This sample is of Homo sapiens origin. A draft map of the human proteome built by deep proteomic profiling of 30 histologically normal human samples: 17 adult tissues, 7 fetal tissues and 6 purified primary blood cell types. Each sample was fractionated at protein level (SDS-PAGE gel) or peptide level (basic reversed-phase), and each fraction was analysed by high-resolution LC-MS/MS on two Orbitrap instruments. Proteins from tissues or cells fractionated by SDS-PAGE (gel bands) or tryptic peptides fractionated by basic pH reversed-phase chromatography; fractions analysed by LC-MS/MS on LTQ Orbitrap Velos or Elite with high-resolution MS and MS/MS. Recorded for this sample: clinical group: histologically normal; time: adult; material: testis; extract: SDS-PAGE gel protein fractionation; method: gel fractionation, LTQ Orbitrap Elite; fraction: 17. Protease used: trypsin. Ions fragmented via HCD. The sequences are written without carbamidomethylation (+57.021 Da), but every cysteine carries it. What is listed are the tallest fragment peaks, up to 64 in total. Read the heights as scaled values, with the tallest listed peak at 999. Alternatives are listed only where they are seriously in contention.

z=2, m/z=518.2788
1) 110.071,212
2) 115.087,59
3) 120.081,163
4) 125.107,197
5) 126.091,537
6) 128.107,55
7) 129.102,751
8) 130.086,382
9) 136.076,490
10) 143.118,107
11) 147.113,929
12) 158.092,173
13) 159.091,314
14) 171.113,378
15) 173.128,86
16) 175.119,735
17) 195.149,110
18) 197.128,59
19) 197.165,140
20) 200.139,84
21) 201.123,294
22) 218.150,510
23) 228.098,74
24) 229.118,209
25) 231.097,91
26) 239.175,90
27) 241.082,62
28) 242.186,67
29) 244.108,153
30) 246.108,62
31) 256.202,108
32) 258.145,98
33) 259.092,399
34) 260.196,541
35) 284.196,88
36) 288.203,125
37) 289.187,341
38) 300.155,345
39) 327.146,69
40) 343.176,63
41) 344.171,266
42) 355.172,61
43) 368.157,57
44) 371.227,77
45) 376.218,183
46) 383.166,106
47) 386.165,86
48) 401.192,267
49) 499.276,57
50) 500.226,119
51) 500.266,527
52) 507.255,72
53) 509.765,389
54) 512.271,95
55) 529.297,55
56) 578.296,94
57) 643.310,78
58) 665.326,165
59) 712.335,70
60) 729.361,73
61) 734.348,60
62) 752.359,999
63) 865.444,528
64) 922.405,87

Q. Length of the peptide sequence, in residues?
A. Residue count: 10.

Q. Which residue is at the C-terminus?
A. K = lysine.

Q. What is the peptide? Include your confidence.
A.
1. (ac)-KLSSAMSAAK, 99%

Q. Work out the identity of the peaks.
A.
752.359	y8
147.113	y1
129.102	y1-H2O
865.444	y9
218.150	y2
509.765	precursor-NH3++
130.086	y1-NH3
171.113	b1
289.187	y3
201.123	y2-NH3
401.192	b8-NH3++
376.218	y4
665.326	y7
256.202	a2
143.118	a1
512.271	b5-NH3
578.296	y6
284.196	b2
200.139	y2-H2O
643.310	b6-NH3
371.227	b3
228.098	int. SSA-H2O
729.361	b7-H2O
507.255	y5
246.108	int. SSA
734.348	y8-H2O
529.297	b5